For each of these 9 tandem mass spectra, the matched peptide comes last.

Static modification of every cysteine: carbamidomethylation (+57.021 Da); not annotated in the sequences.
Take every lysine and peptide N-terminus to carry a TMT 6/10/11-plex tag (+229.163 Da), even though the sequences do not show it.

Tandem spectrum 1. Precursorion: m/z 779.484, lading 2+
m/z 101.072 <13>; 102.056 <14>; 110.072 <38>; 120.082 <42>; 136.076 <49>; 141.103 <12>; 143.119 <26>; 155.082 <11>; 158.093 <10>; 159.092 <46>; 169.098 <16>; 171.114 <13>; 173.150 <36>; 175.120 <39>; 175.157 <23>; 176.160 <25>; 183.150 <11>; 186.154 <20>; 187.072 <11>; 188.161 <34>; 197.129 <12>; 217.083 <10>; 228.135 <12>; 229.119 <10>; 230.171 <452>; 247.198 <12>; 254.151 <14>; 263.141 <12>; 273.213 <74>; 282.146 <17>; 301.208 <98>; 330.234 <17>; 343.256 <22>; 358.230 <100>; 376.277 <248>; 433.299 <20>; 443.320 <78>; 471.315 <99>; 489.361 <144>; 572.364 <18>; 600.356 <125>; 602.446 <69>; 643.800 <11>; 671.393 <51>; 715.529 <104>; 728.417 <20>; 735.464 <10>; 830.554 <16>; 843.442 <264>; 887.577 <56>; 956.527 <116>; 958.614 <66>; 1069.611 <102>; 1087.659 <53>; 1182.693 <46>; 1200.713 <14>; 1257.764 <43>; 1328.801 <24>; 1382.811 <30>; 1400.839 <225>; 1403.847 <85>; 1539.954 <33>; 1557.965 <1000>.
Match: AGIEAGDIILK - very strong
Modifications: only the fixed ones | Monoisotopic mass: 1556.9543 Da | Matched intensity: 78% | Bond coverage: 10 of 10 | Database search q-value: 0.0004
Fragment ions: [(376.277, "y1+"), (489.361, "y2+"), (602.446, "y3+"), (715.529, "y4+"), (830.554, "y5+"), (887.577, "y6+"), (958.614, "y7+"), (1087.659, "y8+"), (1257.764, "y10+"), (301.208, "b1+"), (358.230, "b2+"), (471.315, "b3+"), (600.356, "b4+"), (671.393, "b5+"), (728.417, "b6+"), (843.442, "b7+"), (956.527, "b8+"), (1069.611, "b9+"), (1182.693, "b10+"), (273.213, "a1+"), (330.234, "a2+"), (443.320, "a3+"), (572.364, "a4+"), (1557.965, "parent+"), (143.119, "internal-GI-CO"), (171.114, "internal-GI"), (229.119, "internal-DI"), (102.056, "immonium E"), (230.171, "tag ion")]

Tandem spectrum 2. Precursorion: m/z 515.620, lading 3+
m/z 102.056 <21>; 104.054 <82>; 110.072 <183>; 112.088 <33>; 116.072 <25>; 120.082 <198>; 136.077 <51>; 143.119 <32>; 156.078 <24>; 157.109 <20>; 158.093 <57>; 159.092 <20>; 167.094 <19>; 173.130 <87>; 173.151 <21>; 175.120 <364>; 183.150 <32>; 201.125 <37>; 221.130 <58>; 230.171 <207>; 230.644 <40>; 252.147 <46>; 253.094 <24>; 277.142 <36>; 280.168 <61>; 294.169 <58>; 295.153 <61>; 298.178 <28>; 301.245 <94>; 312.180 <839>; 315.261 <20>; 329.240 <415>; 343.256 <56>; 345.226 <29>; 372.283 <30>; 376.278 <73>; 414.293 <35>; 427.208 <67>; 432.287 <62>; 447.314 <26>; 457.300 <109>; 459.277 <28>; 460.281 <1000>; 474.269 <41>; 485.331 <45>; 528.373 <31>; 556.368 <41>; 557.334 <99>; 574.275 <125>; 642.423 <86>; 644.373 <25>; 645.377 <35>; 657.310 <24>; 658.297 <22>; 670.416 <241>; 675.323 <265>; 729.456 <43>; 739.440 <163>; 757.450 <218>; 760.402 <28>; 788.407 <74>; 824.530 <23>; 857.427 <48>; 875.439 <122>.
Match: VMPLSLTFDHR - very strong
Modifications: only the fixed ones | Monoisotopic mass: 1543.8384 Da | Matched intensity: 83% | Bond coverage: 10 of 10 | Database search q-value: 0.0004
Fragment ions: [(175.120, "y1+"), (312.180, "y2+"), (427.208, "y3+"), (574.275, "y4+"), (675.323, "y5+"), (788.407, "y6+"), (875.439, "y7+"), (329.240, "b1+"), (460.281, "b2+"), (557.334, "b3+"), (670.416, "b4+"), (757.450, "b5+"), (157.109, "y1-H2O+"), (158.093, "y1-NH3+"), (294.169, "y2-H2O+"), (295.153, "y2-NH3+"), (657.310, "y5-H2O+"), (658.297, "y5-NH3+"), (857.427, "y7-H2O+"), (739.440, "b5-H2O+"), (301.245, "a1+"), (432.287, "a2+"), (642.423, "a4+"), (729.456, "a5+"), (173.130, "internal-LS-CO"), (201.125, "internal-LS"), (253.094, "internal-DH"), (280.168, "internal-PLS-H2O"), (298.178, "internal-PLS"), (104.054, "immonium M"), (110.072, "immonium H"), (112.088, "immonium R-NH3"), (120.082, "immonium F"), (230.171, "tag ion")]

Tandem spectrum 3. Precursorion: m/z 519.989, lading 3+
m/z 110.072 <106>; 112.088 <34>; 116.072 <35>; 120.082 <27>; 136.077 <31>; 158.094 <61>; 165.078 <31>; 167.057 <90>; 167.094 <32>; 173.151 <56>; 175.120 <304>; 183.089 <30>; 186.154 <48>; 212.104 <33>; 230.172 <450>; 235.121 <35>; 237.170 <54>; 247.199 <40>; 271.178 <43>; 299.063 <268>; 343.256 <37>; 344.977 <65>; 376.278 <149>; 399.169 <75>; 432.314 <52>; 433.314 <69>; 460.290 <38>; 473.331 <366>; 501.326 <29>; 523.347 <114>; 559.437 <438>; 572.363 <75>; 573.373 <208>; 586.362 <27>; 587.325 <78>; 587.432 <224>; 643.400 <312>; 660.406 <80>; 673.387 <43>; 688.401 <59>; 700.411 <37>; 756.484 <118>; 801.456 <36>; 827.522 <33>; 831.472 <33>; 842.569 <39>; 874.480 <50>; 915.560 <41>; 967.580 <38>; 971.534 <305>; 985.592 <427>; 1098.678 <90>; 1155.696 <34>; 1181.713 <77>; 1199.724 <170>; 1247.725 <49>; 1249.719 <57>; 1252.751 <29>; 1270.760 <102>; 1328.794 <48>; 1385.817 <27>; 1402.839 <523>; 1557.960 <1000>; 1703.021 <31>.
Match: KPWDITALR - very strong
Modifications: only the fixed ones | Monoisotopic mass: 1556.9444 Da | Matched intensity: 55% | Bond coverage: 8 of 8 | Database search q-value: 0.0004
Fragment ions: [(175.120, "y1+"), (460.290, "y4+"), (573.373, "y5+"), (688.401, "y6+"), (874.480, "y7+"), (971.534, "y8+"), (587.432, "b1+"), (985.592, "b4+"), (1098.678, "b5+"), (1199.724, "b6+"), (1270.760, "b7+"), (158.094, "y1-NH3+"), (271.178, "y2-NH3+"), (967.580, "b4-H2O+"), (1181.713, "b6-H2O+"), (1252.751, "b7-H2O+"), (559.437, "a1+"), (842.569, "a3+"), (1557.960, "parent+"), (399.169, "internal-PWD"), (112.088, "immonium R-NH3"), (230.172, "tag ion")]

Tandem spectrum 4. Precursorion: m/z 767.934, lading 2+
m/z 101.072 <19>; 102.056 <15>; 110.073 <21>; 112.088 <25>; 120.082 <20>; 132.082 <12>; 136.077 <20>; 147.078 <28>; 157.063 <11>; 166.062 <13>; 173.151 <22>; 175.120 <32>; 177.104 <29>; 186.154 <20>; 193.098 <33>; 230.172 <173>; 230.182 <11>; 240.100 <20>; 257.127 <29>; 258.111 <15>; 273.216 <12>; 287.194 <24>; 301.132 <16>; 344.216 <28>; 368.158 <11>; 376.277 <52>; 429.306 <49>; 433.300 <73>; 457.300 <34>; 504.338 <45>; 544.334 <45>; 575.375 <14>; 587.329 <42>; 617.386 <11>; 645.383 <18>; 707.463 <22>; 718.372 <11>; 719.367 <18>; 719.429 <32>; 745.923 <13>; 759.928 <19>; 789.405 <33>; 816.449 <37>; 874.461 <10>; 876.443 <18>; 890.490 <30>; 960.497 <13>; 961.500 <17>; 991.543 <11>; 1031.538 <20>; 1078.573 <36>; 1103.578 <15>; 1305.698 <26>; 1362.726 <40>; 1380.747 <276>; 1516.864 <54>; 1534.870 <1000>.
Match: GGLSTGNGSAAGK - very strong
Modifications: only the fixed ones | Monoisotopic mass: 1533.8517 Da | Matched intensity: 64% | Bond coverage: 10 of 12 | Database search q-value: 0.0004
Fragment ions: [(376.277, "y1+"), (433.300, "y2+"), (504.338, "y3+"), (575.375, "y4+"), (719.429, "y6+"), (890.490, "y8+"), (991.543, "y9+"), (1078.573, "y10+"), (287.194, "b1+"), (344.216, "b2+"), (457.300, "b3+"), (544.334, "b4+"), (645.383, "b5+"), (816.449, "b7+"), (960.497, "b9+"), (1031.538, "b10+"), (587.329, "y11-H2O++"), (429.306, "a3+"), (617.386, "a5+"), (1534.870, "parent+"), (230.172, "tag ion")]

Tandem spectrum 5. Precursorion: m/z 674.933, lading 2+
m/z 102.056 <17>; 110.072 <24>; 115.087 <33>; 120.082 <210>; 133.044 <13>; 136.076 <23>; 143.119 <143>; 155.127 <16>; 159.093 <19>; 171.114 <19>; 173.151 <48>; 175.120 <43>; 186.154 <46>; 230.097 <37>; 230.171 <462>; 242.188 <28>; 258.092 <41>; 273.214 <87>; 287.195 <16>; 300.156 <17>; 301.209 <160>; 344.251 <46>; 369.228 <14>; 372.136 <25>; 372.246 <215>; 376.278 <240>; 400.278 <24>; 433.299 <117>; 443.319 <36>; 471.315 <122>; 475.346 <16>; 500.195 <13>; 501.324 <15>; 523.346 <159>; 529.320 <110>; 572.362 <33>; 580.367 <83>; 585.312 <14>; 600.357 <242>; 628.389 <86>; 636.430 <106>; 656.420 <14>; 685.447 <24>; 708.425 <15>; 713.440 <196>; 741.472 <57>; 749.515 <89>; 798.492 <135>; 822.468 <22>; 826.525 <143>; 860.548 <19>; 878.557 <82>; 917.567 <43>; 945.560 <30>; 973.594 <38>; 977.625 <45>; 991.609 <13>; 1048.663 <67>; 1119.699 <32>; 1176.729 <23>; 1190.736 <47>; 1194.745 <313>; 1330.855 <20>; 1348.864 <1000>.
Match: AAVELLFK - very strong
Modifications: only the fixed ones | Monoisotopic mass: 1347.8532 Da | Matched intensity: 71% | Bond coverage: 7 of 7 | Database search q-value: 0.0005
Fragment ions: [(376.278, "y1+"), (523.346, "y2+"), (636.430, "y3+"), (749.515, "y4+"), (878.557, "y5+"), (977.625, "y6+"), (1048.663, "y7+"), (301.209, "b1+"), (372.246, "b2+"), (471.315, "b3+"), (600.357, "b4+"), (713.440, "b5+"), (826.525, "b6+"), (973.594, "b7+"), (860.548, "y5-H2O+"), (273.214, "a1+"), (344.251, "a2+"), (443.319, "a3+"), (572.362, "a4+"), (685.447, "a5+"), (1348.864, "parent+"), (143.119, "internal-AV-CO"), (171.114, "internal-AV"), (300.156, "internal-AVE"), (102.056, "immonium E"), (120.082, "immonium F"), (230.171, "tag ion")]

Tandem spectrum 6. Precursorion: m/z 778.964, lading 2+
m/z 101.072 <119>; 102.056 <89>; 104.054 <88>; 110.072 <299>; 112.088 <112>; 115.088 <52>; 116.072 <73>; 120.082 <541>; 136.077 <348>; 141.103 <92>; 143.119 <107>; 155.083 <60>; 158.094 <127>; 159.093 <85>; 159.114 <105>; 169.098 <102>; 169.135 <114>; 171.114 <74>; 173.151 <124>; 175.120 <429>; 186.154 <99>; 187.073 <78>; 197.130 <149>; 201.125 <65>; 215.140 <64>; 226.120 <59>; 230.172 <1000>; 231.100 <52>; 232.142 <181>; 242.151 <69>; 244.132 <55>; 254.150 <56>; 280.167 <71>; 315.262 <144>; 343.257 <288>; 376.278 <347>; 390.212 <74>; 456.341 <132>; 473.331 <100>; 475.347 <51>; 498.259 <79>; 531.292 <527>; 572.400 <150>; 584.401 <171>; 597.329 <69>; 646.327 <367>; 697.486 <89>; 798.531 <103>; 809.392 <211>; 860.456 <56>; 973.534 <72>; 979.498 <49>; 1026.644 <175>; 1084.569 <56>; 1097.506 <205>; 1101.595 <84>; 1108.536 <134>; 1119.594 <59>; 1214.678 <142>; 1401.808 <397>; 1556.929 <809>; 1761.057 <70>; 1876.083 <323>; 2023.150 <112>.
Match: LLQLTLDLGEGR - very strong
Modifications: only the fixed ones | Monoisotopic mass: 1555.9136 Da | Matched intensity: 49% | Bond coverage: 9 of 11 | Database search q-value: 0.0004
Fragment ions: [(175.120, "y1+"), (232.142, "y2+"), (531.292, "y5+"), (646.327, "y6+"), (860.456, "y8+"), (973.534, "y9+"), (1101.595, "y10+"), (1214.678, "y11+"), (343.257, "b1+"), (456.341, "b2+"), (584.401, "b3+"), (697.486, "b4+"), (798.531, "b5+"), (1026.644, "b7+"), (158.094, "y1-NH3+"), (1084.569, "y10-NH3+"), (315.262, "a1+"), (1556.929, "parent+"), (101.072, "immonium Q"), (102.056, "immonium E"), (112.088, "immonium R-NH3"), (230.172, "tag ion")]

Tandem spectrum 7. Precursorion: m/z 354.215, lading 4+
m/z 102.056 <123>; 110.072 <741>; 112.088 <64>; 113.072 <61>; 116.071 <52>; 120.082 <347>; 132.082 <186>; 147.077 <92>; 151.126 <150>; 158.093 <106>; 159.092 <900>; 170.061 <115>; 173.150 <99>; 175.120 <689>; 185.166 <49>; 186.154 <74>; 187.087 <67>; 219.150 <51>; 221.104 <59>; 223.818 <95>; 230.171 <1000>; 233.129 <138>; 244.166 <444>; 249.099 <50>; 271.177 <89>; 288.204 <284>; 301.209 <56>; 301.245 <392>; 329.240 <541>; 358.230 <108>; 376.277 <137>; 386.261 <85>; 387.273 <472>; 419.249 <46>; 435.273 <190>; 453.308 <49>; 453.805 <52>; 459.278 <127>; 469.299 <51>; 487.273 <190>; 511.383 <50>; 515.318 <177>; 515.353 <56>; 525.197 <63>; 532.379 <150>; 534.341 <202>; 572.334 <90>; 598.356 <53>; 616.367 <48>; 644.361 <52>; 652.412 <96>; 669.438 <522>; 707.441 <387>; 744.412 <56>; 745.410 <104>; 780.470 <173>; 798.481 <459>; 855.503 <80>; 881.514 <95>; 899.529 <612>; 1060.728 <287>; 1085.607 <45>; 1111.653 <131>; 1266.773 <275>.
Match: VWTEHKR - very strong
Modifications: only the fixed ones | Monoisotopic mass: 1412.8294 Da | Matched intensity: 56% | Bond coverage: 6 of 6 | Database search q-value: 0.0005
Fragment ions: [(175.120, "y1+"), (532.379, "y2+"), (669.438, "y3+"), (223.818, "y3+++"), (798.481, "y4+"), (899.529, "y5+"), (1085.607, "y6+"), (329.240, "b1+"), (515.318, "b2+"), (616.367, "b3+"), (745.410, "b4+"), (158.093, "y1-NH3+"), (515.353, "y2-NH3+"), (652.412, "y3-NH3+"), (780.470, "y4-H2O+"), (881.514, "y5-H2O+"), (598.356, "b3-H2O+"), (301.245, "a1+"), (102.056, "immonium E"), (110.072, "immonium H"), (112.088, "immonium R-NH3"), (159.092, "immonium W"), (230.171, "tag ion")]

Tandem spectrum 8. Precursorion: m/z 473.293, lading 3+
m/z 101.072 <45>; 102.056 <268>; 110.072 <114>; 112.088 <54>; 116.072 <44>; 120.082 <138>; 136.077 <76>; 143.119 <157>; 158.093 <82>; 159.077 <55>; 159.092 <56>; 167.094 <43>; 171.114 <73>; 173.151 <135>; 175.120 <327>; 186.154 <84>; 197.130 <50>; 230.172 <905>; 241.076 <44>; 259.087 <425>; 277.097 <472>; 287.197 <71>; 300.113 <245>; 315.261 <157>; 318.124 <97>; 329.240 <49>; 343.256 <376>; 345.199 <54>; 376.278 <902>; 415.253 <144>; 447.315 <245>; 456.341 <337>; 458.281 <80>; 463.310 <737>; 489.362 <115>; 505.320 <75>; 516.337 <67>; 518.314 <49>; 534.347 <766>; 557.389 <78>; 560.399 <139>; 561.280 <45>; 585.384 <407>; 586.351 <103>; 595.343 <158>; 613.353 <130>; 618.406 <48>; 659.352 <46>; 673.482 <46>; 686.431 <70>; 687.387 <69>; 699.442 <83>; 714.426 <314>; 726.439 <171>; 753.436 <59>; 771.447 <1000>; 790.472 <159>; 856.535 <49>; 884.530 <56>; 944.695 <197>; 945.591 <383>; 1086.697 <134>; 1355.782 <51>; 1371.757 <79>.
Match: ILEEGIASK - very strong
Modifications: only the fixed ones | Monoisotopic mass: 1416.8594 Da | Matched intensity: 56% | Bond coverage: 8 of 8 | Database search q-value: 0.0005
Fragment ions: [(376.278, "y1+"), (463.310, "y2+"), (534.347, "y3+"), (343.256, "b1+"), (456.341, "b2+"), (585.384, "b3+"), (714.426, "b4+"), (771.447, "b5+"), (884.530, "b6+"), (516.337, "y3-H2O+"), (753.436, "b5-H2O+"), (315.261, "a1+"), (557.389, "a3+"), (686.431, "a4+"), (856.535, "a6+"), (143.119, "internal-GI-CO"), (159.077, "internal-AS"), (171.114, "internal-GI"), (102.056, "immonium E"), (230.172, "tag ion")]

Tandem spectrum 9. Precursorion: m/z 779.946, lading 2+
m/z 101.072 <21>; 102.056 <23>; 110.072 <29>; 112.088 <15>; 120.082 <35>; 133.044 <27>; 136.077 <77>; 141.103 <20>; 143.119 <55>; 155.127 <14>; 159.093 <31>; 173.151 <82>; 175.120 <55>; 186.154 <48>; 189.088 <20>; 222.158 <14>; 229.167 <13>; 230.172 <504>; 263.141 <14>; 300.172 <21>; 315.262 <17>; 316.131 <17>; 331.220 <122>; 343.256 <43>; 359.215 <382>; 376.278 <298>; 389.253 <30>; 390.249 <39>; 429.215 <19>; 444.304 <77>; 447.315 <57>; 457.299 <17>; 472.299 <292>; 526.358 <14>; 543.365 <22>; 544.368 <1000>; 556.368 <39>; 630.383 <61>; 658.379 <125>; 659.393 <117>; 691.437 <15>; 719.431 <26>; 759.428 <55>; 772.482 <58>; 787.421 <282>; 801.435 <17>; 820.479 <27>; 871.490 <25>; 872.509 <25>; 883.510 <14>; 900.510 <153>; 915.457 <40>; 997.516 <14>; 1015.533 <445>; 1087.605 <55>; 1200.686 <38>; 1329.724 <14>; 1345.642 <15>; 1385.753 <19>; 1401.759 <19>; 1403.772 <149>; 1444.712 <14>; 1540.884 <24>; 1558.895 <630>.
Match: ELWEIDPAK - very strong
Modifications: only the fixed ones | Monoisotopic mass: 1557.8808 Da | Matched intensity: 81% | Bond coverage: 8 of 8 | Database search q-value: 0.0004
Fragment ions: [(376.278, "y1+"), (447.315, "y2+"), (544.368, "y3+"), (659.393, "y4+"), (772.482, "y5+"), (1087.605, "y7+"), (1200.686, "y8+"), (359.215, "b1+"), (472.299, "b2+"), (658.379, "b3+"), (787.421, "b4+"), (900.510, "b5+"), (1015.533, "b6+"), (526.358, "y3-H2O+"), (883.510, "y6-H2O+"), (997.516, "b6-H2O+"), (331.220, "a1+"), (444.304, "a2+"), (630.383, "a3+"), (759.428, "a4+"), (872.509, "a5+"), (1558.895, "parent+"), (300.172, "internal-LW"), (316.131, "internal-WE"), (429.215, "internal-LWE"), (102.056, "immonium E"), (159.093, "immonium W"), (230.172, "tag ion")]

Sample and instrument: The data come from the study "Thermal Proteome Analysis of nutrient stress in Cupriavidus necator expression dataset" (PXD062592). Sample species: Cupriavidus necator H16. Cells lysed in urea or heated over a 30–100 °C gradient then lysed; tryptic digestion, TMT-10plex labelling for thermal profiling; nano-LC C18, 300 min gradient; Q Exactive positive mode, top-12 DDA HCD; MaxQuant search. Proteolytic enzyme: trypsin. Instrument of acquisition: Q Exactive. Processing: isotope clusters collapsed and converted to charge 1; other peaks left as measured.